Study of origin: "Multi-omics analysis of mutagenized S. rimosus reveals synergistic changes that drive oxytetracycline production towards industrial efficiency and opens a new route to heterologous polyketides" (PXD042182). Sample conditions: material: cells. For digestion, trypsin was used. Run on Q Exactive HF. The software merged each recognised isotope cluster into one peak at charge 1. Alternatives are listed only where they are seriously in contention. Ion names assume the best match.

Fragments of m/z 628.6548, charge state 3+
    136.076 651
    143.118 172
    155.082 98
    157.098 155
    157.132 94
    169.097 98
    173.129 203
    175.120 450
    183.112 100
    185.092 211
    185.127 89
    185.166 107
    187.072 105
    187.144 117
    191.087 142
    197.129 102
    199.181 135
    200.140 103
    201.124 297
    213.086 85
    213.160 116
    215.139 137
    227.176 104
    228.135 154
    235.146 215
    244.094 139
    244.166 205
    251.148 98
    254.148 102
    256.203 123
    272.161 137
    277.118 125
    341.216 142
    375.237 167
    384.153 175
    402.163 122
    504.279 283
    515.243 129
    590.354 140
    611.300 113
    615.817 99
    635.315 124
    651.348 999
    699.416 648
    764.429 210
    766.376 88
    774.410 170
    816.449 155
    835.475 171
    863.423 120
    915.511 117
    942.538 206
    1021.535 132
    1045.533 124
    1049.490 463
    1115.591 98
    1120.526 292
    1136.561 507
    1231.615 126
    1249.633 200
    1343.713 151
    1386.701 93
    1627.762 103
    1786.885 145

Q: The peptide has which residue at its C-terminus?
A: R (arginine).

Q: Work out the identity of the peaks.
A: y1 +R at 175.12, y3 +VT at 375.24, y4 +E at 504.28, y5 +F at 651.35, y6 +I at 764.43, y7 +A at 835.48, y9 +AD at 1021.54, y10 +D at 1136.56, y11 +L at 1249.63, y12 +H at 1386.70, y16 at 1786.89, b2 +PS at 185.09, b6 at 635.32, b8 +LD at 863.42, b10 +AD at 1049.49, b11 +A at 1120.53, a2 at 157.10, internal-LA-CO at 157.13, internal-SL-CO at 173.13, internal-SL-H2O at 183.11, internal-LA at 185.13, internal-DA at 187.07, internal-SL at 201.12, internal-HL at 251.15, internal-SLA-H2O at 254.15, internal-SLA at 272.16, internal-FE at 277.12

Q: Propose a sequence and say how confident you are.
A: PSLAEHLDADAIFEVTR
How sure: near certain

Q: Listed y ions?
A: y1, y3, y4, y5, y6, y7, y9, y10, y11, y12 and y16.